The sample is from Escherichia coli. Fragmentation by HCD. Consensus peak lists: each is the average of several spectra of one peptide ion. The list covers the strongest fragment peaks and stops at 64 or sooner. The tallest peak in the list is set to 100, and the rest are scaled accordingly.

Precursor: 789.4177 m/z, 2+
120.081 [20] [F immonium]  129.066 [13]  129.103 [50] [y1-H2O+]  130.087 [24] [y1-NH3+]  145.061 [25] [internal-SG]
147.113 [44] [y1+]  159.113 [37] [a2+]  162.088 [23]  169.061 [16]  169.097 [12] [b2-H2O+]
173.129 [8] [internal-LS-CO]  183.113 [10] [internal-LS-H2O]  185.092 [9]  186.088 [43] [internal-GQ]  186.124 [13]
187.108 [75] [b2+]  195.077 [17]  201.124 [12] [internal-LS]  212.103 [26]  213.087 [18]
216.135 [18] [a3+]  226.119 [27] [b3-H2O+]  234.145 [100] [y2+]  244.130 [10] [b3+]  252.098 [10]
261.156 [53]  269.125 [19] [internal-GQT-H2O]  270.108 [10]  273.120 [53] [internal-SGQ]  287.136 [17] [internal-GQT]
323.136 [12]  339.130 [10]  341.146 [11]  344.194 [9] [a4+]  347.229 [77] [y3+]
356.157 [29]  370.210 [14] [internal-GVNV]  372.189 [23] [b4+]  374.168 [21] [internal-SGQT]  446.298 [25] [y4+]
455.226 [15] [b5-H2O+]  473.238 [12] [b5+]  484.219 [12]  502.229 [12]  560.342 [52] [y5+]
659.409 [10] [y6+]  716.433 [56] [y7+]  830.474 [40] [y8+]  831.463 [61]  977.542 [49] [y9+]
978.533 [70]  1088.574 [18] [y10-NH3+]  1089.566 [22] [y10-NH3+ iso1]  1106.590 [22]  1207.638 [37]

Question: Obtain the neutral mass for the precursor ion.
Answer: Using (m/z − 1.00728) × 2, the mass is 1576.821 Da.

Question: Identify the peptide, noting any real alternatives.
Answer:
1) VSGQTQFNGVNVLSK	0.99

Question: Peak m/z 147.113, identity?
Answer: m/z 147.113 = y1+; the last residue (K), charge 1+.